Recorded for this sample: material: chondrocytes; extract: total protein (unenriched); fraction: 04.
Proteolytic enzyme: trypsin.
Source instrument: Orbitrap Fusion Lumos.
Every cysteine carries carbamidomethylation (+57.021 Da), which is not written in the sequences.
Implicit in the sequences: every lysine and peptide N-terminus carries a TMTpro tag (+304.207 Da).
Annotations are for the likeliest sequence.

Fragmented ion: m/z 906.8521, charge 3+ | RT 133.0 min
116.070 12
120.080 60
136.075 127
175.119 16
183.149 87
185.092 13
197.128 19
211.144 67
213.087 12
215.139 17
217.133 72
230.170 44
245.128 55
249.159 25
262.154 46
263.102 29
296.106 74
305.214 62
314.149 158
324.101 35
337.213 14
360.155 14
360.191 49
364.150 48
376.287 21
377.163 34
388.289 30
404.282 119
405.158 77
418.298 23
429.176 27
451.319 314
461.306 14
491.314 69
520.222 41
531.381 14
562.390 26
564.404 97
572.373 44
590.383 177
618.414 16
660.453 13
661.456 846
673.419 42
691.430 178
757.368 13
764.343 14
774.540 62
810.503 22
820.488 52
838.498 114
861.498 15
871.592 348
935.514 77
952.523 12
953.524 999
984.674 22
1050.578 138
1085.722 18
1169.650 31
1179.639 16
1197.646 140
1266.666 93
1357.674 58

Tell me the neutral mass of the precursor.
Neutral mass = 3 × (m/z − 1.00728) = 2717.534 Da.

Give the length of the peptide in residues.
18 residues.

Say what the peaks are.
y(1) = 451.319, y(2) = 564.404, y(3) = 661.456, y(4) = 774.540, y(5) = 871.592, y(6) = 984.674, y(7) = 1085.722, b(1) = 404.282, b(2) = 491.314, b(3) = 590.383, b(4) = 691.430, b(5) = 838.498, b(6) = 953.524, b(7) = 1050.578, b(8) = 1197.646, b(9) = 1357.674, b(3)-H2O = 572.373, b(4)-H2O = 673.419, b(5)-H2O = 820.488, b(6)-H2O = 935.514, b(8)-H2O = 1179.639, a(1) = 376.287, a(3) = 562.390, a(5) = 810.503, a(8) = 1169.650, int(LP-CO) = 183.149, int(DP-CO) = 185.092, int(LT-H2O) = 197.128, int(LP) = 211.144, int(DP) = 213.087, int(LT) = 215.139, int(PF-CO) = 217.133, int(PF) = 245.128, int(FD) = 263.102, int(CY-CO) = 296.106, int(CY) = 324.101, int(FDP) = 360.155, int(TFD) = 364.150, int(PFC) = 405.158, Imm-F = 120.080, Imm-Y = 136.075, intact tag = 305.214

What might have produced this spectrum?
VSVTFDPFCYLTLPLPLK (confidence 99%)

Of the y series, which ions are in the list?
y1, y2, y3, y4, y5, y6 and y7.

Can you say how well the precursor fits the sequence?
m/z calculated: 906.8527. Resulting error: -0.7 ppm.

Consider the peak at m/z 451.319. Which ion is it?
m/z: 451.319 | Ion: y(1) | Description: the last residue (K), charge 1+

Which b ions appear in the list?
b1, b2, b3, b4, b5, b6, b7, b8 and b9.